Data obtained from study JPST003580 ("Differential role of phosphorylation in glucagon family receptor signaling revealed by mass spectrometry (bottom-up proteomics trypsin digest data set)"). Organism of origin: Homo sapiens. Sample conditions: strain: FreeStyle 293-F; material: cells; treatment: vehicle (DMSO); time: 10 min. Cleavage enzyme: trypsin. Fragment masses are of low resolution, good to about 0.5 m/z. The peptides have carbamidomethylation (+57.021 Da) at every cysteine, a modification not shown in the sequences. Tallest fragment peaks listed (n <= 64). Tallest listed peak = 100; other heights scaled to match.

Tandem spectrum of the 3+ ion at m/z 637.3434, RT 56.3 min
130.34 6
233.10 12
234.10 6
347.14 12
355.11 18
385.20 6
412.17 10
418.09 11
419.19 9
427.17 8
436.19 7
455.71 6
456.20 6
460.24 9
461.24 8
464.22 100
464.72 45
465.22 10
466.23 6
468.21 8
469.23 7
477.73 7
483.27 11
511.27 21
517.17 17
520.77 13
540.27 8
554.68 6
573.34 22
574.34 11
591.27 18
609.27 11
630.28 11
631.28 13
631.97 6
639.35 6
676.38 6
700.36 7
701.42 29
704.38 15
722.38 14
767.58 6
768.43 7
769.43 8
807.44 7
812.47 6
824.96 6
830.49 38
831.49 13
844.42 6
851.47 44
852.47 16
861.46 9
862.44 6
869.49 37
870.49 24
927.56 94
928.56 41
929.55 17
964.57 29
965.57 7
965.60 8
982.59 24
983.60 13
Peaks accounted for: 233.10: a2, 347.14: y3, 460.24: y4, 464.22: y8^2, 511.27: b4, 520.77: y9^2, 540.27: b9^2, 573.34: y5, 574.34: y5 13C, 631.28: precursor-H2O^3, 639.35: b5, 700.36: y12^2, 701.42: y6, 812.47: y7-H2O, 824.96: y14^2, 830.49: y7, 831.49: y7 13C, 851.47: b7-H2O, 869.49: b7, 870.49: b7 13C, 927.56: y8, 928.56: y8 13C, 964.57: b8-H2O, 982.59: b8, 983.60: b8 13C
Hits: {"FLLHQETLPEQLLAEK with an M+1 precursor": 0.90}
Mods: none | Molecular formula: C88H141N21O26 | Calculated mass: 1908.0357 Da | Explained intensity: 61% | Protein match: Nuclear pore complex protein Nup133 (NUP133, Q8WUM0) | Protein positions: 1001-1016 | Organism: Homo sapiens | Measured neutral mass: 1909.008 Da (M+1 peak)